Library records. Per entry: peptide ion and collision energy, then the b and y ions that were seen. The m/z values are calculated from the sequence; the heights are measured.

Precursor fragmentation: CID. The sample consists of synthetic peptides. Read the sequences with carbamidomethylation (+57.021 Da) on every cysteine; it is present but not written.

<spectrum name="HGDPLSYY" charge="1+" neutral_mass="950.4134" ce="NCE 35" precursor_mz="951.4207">
<mz_values>310.115 345.145 407.167 432.177 520.251 607.283 642.313 757.340 770.347 814.362</mz_values>
<intensity_values>12 1 1 4 20 21 84 11 100 3</intensity_values>
<annotation>"b3" "y2" "b4" "y3" "b5" "b6" "y5" "y6" "b7" "y7"</annotation>
</spectrum>

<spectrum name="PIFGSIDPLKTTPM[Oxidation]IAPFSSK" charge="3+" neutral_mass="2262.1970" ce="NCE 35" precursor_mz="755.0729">
<mz_values>358.213 415.234 497.257 502.266 547.781 565.298 585.332 598.305 615.350 636.335 662.352 718.895 730.377 749.419 767.421 814.442 824.934 849.960 881.476 896.455 924.992 940.514 953.503 993.507 1027.037 1068.609 1083.579 1094.555 1169.656 1195.603 1270.704</mz_values>
<intensity_values>4 2 41 4 4 12 2 2 4 19 3 2 18 2 31 3 17 4 12 2 12 5 23 40 100 3 6 2 1 3 15</intensity_values>
<annotation>"b3" "b4" "y9²⁺" "b5" "y10²⁺" "y5" "b11²⁺" "y11²⁺" "b6" "y6" "y12²⁺" "y13²⁺" "b7" "y7" "y14²⁺" "b15²⁺" "y15²⁺" "b16²⁺" "y16²⁺" "y8" "y17²⁺" "b9" "y18²⁺" "y9" "y19²⁺" "b10" "y20²⁺" "y10" "b11" "y11" "b12"</annotation>
</spectrum>

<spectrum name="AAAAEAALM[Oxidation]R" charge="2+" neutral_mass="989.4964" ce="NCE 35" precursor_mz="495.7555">
<mz_values>143.081 175.119 214.119 285.156 322.154 353.681 389.200 414.198 424.718 435.238 460.237 485.235 506.276 556.273 577.313 669.357 706.355 777.392 816.392 848.429</mz_values>
<intensity_values>3 9 24 24 33 6 7 46 65 52 9 18 72 36 100 28 89 38 21 27</intensity_values>
<annotation>"b2" "y1" "b3" "b4" "y2" "y6²⁺" "y7²⁺" "b5" "y8²⁺" "y3" "y9²⁺" "b6" "y4" "b7" "y5" "b8" "y6" "y7" "b9" "y8"</annotation>
</spectrum>

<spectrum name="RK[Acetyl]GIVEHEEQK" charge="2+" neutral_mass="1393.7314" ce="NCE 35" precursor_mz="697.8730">
<mz_values>275.171 384.235 400.183 404.214 431.748 496.270 497.319 506.259 533.257 534.770 560.791 596.388 619.822 624.820 670.315 725.430 799.358 862.489 898.427 991.532 1120.575 1238.638 1248.633</mz_values>
<intensity_values>4 1 2 3 6 13 7 2 7 4 32 29 8 100 22 23 6 31 3 23 31 2 4</intensity_values>
<annotation>"y2" "b3" "y6²⁺" "y3" "b7²⁺" "b8²⁺" "b4" "y8²⁺" "y4" "y9²⁺" "b9²⁺" "b5" "y10²⁺" "b10²⁺" "y5" "b6" "y6" "b7" "y7" "b8" "b9" "y10" "b10"</annotation>
</spectrum>

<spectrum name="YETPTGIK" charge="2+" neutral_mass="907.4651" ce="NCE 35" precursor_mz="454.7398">
<mz_values>147.113 293.113 317.218 394.161 418.266 515.319 616.366 745.409 762.367</mz_values>
<intensity_values>1 56 1 12 1 21 100 6 2</intensity_values>
<annotation>"y1" "b2" "y3" "b3" "y4" "y5" "y6" "y7" "b7"</annotation>
</spectrum>

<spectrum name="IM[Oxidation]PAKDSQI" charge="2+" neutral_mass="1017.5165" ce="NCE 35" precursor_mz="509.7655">
<mz_values>261.127 380.189 444.218 453.223 758.404 759.371 887.429</mz_values>
<intensity_values>23 2 7 5 100 33 1</intensity_values>
<annotation>"b2" "b7²⁺" "b8²⁺" "y8²⁺" "y7" "b7" "b8"</annotation>
</spectrum>

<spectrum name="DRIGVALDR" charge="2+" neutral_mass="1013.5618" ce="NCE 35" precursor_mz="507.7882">
<mz_values>175.119 272.135 442.241 450.275 474.267 541.309 573.336 612.346 630.357 725.430 743.441 840.457</mz_values>
<intensity_values>10 3 1 100 4 2 1 3 8 11 10 22</intensity_values>
<annotation>"y1" "b2" "b4" "y8²⁺" "y4" "b5" "y5" "b6" "y6" "b7" "y7" "b8"</annotation>
</spectrum>